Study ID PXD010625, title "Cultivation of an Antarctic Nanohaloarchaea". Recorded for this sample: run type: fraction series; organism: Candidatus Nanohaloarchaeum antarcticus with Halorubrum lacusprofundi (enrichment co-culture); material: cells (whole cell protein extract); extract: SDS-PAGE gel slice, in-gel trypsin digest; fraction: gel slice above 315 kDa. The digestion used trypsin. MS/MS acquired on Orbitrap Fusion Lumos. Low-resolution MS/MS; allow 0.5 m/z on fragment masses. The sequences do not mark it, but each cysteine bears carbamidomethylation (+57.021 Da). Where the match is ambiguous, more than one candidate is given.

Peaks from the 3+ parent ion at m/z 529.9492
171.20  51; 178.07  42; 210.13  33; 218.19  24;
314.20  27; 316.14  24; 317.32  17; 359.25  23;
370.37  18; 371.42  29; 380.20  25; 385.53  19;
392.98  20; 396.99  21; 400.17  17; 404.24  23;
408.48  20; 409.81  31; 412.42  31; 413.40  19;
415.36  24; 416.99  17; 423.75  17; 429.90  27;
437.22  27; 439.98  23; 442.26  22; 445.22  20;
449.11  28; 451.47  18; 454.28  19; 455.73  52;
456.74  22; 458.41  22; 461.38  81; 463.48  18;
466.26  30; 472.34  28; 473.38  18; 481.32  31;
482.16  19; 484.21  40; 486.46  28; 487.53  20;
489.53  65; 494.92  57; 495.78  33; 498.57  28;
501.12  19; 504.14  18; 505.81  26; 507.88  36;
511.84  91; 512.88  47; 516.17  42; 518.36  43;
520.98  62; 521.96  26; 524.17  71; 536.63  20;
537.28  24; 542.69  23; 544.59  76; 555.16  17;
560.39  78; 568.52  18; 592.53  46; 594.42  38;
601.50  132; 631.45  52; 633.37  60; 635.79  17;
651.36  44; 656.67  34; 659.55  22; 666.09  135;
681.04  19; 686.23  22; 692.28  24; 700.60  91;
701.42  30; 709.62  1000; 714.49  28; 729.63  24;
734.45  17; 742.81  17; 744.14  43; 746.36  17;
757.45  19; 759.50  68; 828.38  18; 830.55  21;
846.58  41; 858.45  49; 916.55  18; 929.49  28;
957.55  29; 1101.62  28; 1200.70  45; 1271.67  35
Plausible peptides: {"GLSEEREQVVGSVAK": "99%"}
Modified residues: none | Chemical formula: C66H114N20O25 | Calculated monoisotopic mass: 1586.8264 Da | Explained intensity: 40% | Bonds covered: 10 of 14 | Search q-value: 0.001 | Residues whose order the peaks leave open: G1-L2, R6-Q8, A14-K15
Peak annotations:
- 171.20: b2
- 218.19: y2
- 404.24: y4
- 461.38: y5
- 516.17: b5
- 560.39: y6
- 601.50: y11^2
- 659.55: y7
- 666.09: y12^2
- 700.60: y13-H2O^2
- 709.62: y13^2
- 929.49: b8
- 1271.67: b12